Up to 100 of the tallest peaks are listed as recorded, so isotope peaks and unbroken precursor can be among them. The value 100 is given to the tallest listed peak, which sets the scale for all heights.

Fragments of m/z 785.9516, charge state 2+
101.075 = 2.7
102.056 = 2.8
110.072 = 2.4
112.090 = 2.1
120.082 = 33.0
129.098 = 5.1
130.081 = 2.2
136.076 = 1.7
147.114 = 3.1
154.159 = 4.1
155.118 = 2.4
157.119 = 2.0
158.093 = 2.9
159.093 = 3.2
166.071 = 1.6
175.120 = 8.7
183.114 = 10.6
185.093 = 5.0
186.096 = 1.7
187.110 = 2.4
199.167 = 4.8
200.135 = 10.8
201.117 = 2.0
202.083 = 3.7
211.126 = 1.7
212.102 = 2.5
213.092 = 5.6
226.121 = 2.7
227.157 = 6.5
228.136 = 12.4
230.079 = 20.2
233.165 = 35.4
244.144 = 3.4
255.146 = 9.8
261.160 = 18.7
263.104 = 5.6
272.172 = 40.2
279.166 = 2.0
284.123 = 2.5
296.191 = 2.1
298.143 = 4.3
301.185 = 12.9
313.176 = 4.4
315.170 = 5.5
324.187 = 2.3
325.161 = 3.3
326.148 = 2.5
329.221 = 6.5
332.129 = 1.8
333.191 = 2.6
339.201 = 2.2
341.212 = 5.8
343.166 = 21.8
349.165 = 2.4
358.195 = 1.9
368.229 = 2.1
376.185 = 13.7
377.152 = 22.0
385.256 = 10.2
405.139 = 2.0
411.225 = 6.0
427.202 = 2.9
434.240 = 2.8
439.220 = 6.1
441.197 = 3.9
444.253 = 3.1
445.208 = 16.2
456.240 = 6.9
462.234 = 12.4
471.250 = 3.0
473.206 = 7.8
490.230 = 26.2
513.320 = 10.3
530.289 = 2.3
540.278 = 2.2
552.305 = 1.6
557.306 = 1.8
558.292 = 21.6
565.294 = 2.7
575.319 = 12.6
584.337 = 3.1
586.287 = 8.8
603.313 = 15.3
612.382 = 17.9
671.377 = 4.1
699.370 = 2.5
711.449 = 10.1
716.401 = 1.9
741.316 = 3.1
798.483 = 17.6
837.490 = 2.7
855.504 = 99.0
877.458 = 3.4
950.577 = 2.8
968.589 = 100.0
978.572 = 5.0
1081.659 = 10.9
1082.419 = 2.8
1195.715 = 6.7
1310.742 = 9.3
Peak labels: 175.120 y1 +R, 272.172 y2 +P, 385.256 y3 +I, 612.382 y5 +VQ, 711.449 y6 +V, 798.483 y7 +S, 855.504 y8 +G, 968.589 y9 +L, 1195.715 y11 +NI, 1310.742 y12 +D, 261.160 b2 +LF, 376.185 b3 +D, 490.230 b4 +N, 603.313 b5 +I, 716.401 b6 +L, 158.093 y1-NH3, 255.146 y2-NH3, 368.229 y3-NH3, 837.490 y8-H2O, 950.577 y9-H2O, 473.206 b4-NH3, 586.287 b5-NH3, 699.370 b6-NH3, 233.165 a2, 462.234 a4, 575.319 a5, 187.110 SV internal, 202.083 DN-CO internal, 228.136 NI internal, 230.079 DN internal, 263.104 FD internal, 339.201 QIP internal, 120.082 imm. F
First choice: LFDNILGSVVQIPR [secure]
Error: +0.5 ppm
Cleavages seen: 11 of 13
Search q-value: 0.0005
Protein's organism: Solanum tuberosum
Precursor neutral mass: 1569.889 Da

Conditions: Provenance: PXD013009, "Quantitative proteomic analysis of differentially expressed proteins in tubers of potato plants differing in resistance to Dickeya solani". Source organism: Solanum tuberosum. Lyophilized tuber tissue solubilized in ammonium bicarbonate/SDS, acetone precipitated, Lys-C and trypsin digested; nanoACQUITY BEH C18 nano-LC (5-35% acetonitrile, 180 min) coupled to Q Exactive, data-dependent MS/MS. Sample conditions: material: tuber tissue. The protein sample was treated with trypsin for digestion. The measurements were made on Q Exactive.